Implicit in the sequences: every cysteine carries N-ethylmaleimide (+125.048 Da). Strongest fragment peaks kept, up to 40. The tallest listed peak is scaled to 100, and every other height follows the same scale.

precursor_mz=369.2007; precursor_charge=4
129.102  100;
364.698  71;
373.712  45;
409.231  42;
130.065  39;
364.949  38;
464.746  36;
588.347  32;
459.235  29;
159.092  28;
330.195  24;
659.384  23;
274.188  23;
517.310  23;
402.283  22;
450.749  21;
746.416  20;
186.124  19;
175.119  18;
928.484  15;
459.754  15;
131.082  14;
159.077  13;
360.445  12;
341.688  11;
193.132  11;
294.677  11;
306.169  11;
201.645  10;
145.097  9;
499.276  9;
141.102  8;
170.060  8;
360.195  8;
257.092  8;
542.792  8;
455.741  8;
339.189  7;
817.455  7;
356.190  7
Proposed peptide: GKWSPTASAADKVR
Posterior probability: 0.99
Modified residues: none; Molecular formula: C64H104N20O20; Precursor mass error: +0.1 ppm; Matched intensity: 68%; Cleavages seen: 11 of 13; Protein match: Staphylococcal nuclease domain-containing protein 1 (Tudor-SN, Q9W0S7); Position in protein: 163-176; Species: Drosophila melanogaster; Measured neutral mass: 1472.774 Da
Peak assignments:
y(1)+ 175.119
y(2)+ 274.188
y(3)+ 402.283
y(3)++ 201.645
y(4)+ 517.310
y(5)+ 588.347
y(5)++ 294.677
y(6)+ 659.384
y(6)++ 330.195
y(7)+ 746.416
y(7)++ 373.712
y(8)+ 817.455
y(8)++ 409.231
y(9)++ 459.754
y(10)+++ 339.189
b(2)+ 186.124
b(4)+ 459.235
y(3)-NH3++ 193.132
y(9)-H2O++ 450.749
y(10)-H2O++ 499.276
y(11)-H2O++ 542.792
prec-H2O++++ 364.698
int(AS-CO) 131.082
int(AS) 159.077
imm W 159.092
prec-H2O++++ iso1 364.949

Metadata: Sample organism: Drosophila melanogaster. Sample details: strain: S2R+; material: cells; genotype: control knockdown (lacZ dsRNA). Digested with trypsin. Acquired on Q Exactive Plus with HCD.